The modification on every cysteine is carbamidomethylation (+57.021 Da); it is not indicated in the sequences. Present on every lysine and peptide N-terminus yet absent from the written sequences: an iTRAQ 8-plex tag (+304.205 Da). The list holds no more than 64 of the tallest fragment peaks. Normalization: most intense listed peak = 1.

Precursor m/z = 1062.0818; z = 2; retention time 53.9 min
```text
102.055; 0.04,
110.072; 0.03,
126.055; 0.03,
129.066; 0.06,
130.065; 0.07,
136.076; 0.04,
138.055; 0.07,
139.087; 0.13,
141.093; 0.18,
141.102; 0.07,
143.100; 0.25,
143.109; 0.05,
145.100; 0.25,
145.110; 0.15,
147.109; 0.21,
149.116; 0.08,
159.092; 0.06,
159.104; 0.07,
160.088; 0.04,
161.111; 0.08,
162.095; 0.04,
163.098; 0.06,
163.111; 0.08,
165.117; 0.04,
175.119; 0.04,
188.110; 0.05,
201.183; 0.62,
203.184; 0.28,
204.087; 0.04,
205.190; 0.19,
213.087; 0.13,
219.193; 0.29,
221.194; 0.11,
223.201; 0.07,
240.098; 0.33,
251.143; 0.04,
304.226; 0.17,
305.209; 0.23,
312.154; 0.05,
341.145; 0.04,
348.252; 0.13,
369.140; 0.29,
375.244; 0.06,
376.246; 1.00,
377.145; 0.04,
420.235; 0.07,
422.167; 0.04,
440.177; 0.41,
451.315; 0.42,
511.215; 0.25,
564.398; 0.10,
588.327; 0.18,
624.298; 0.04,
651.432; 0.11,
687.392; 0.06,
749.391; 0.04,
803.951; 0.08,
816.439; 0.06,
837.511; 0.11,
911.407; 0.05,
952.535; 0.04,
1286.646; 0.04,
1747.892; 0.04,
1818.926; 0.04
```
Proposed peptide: APDVEGQGLDWSLK
Estimated confidence: confident, 99%
Alternative assignments: none
Mods: only the fixed ones
Calculated mass: 2122.1520 Da
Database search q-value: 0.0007
Protein match: Neuroblast differentiation-associated protein AHNAK (AHNAK, Q09666)
Position in protein: 1112-1125
Taxon: Homo sapiens
Neutral mass: 2122.149 Da
Identified fragments:
```text
102.055; 0.04 (imm. E),
110.072; 0.03 (?),
126.055; 0.03 (?),
129.066; 0.06 (?),
130.065; 0.07 (?),
136.076; 0.04 (?),
138.055; 0.07 (?),
139.087; 0.13 (?),
141.093; 0.18 (?),
141.102; 0.07 (?),
143.100; 0.25 (?),
143.109; 0.05 (?),
145.100; 0.25 (?),
145.110; 0.15 (?),
147.109; 0.21 (?),
149.116; 0.08 (?),
159.092; 0.06 (imm. W),
159.104; 0.07 (?),
160.088; 0.04 (?),
161.111; 0.08 (?),
162.095; 0.04 (?),
163.098; 0.06 (?),
163.111; 0.08 (?),
165.117; 0.04 (?),
175.119; 0.04 (?),
188.110; 0.05 (?),
201.183; 0.62 (?),
203.184; 0.28 (?),
204.087; 0.04 (?),
205.190; 0.19 (?),
213.087; 0.13 (?),
219.193; 0.29 (?),
221.194; 0.11 (?),
223.201; 0.07 (?),
240.098; 0.33 (?),
251.143; 0.04 (?),
304.226; 0.17 (?),
305.209; 0.23 (intact tag),
312.154; 0.05 (internal PDV),
341.145; 0.04 (?),
348.252; 0.13 (a1+),
369.140; 0.29 (?),
375.244; 0.06 (?),
376.246; 1.00 (b1+),
377.145; 0.04 (?),
420.235; 0.07 (?),
422.167; 0.04 (?),
440.177; 0.41 (?),
451.315; 0.42 (y1+),
511.215; 0.25 (?),
564.398; 0.10 (y2+),
588.327; 0.18 (b3+),
624.298; 0.04 (?),
651.432; 0.11 (y3+),
687.392; 0.06 (b4+),
749.391; 0.04 (?),
803.951; 0.08 (?),
816.439; 0.06 (b5+),
837.511; 0.11 (y4+),
911.407; 0.05 (?),
952.535; 0.04 (y5+),
1286.646; 0.04 (b10+),
1747.892; 0.04 (y13+),
1818.926; 0.04 (?)
```

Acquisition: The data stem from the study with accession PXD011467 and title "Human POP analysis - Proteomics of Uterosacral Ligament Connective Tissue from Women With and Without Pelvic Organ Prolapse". The origin of the sample is Homo sapiens. The sample: material: uterosacral ligament connective tissue. Proteins were subjected to digestion with trypsin. MS instrument: Q Exactive.